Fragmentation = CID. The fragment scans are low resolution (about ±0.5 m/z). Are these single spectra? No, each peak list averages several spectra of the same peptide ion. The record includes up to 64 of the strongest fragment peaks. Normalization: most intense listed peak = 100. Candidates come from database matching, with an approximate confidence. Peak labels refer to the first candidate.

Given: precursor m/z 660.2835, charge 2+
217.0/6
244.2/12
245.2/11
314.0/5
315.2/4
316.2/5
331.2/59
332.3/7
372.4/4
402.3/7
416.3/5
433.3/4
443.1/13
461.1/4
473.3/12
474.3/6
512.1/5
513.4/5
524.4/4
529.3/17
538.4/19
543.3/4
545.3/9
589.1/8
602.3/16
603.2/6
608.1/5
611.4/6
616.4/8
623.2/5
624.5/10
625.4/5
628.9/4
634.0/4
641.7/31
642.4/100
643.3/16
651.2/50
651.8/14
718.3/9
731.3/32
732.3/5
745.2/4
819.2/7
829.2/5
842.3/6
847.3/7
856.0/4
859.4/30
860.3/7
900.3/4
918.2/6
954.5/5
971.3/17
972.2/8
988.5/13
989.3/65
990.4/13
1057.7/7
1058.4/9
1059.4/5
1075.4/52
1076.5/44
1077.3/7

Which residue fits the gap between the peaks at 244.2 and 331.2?
The gap comes to 87.0. The residue that fits is serine (S), residue mass 87.0.

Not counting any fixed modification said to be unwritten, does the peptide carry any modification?
No, none to report.

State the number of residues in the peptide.
The peptide has 12 residues.

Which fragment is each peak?
y2 = 244.2 | y3 = 331.2 | y4 = 402.3 | y5 = 473.3 | y6 = 602.3 | y7 = 731.3 | y8 = 859.4 | y9 = 988.5 | y10 = 1075.4 | y10^2+ = 538.4 | b4 = 461.1 | b5 = 589.1 | b6 = 718.3 | b7 = 847.3 | b8 = 918.2 | b9 = 989.3 | y10-H2O^2+ = 529.3 | b4-H2O = 443.1 | b7-H2O = 829.2 | b8-H2O = 900.3 | b9-H2O = 971.3 | b10-H2O = 1058.4 | a2 = 217.0 | parent-H2O^2+ = 651.2 | y6 isotope = 603.2 | y7 isotope = 732.3 | y8 isotope = 860.3 | b9-H2O isotope = 972.2 | b9 isotope = 990.4

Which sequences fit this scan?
{"DESEQEEAASPK": "99%"}

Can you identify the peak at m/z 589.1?
At m/z 589.1 the ion is b5, which denotes the first 5 residues (DESEQ), charge 1+.

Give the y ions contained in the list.
y2, y3, y4, y5, y6, y7, y8, y9 and y10.

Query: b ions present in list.
b4, b5, b6, b7, b8 and b9.

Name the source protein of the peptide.
FK506-binding protein 39 kDa (fkbp39, O74191), residues 190 to 201.